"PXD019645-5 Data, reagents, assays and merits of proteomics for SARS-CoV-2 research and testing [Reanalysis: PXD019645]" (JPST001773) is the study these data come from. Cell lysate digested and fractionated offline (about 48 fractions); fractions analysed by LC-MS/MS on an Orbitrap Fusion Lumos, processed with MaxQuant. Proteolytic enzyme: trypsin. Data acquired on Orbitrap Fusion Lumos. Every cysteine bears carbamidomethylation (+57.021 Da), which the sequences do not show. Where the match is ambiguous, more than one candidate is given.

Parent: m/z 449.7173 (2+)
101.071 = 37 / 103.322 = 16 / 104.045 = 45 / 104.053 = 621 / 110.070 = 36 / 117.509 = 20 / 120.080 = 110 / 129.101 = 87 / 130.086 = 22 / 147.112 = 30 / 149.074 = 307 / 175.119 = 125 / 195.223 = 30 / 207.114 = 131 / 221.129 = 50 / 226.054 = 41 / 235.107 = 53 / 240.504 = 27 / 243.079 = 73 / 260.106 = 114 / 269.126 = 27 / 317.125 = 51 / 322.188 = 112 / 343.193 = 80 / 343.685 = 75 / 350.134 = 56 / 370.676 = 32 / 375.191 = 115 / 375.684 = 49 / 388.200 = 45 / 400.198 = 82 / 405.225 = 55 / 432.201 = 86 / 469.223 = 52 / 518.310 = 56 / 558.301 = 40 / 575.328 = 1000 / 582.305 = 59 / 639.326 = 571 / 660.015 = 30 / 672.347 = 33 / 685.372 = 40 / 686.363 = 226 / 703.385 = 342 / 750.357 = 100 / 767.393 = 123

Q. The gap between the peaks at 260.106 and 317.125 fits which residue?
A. They sit 57.019 apart, and that matches glycine (G) (residue mass 57.021).

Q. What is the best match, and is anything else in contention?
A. MQGLM[Oxidation]FR (0.99)

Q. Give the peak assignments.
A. 101.071 -> imm(Q), 104.053 -> imm(M), 120.080 -> imm(F), 175.119 -> y1, 243.079 -> b2-NH3, 260.106 -> b2, 317.125 -> b3, 322.188 -> y2, 375.684 -> y6-NH3++, 405.225 -> y3-CH4SO, 469.223 -> y3, 518.310 -> y4-CH4SO, 575.328 -> y5-CH4SO, 582.305 -> y4, 639.326 -> y5, 703.385 -> y6-CH4SO, 750.357 -> y6-NH3, 767.393 -> y6

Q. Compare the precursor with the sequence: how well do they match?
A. The computed m/z is 449.7173; the error is therefore 0.0 ppm.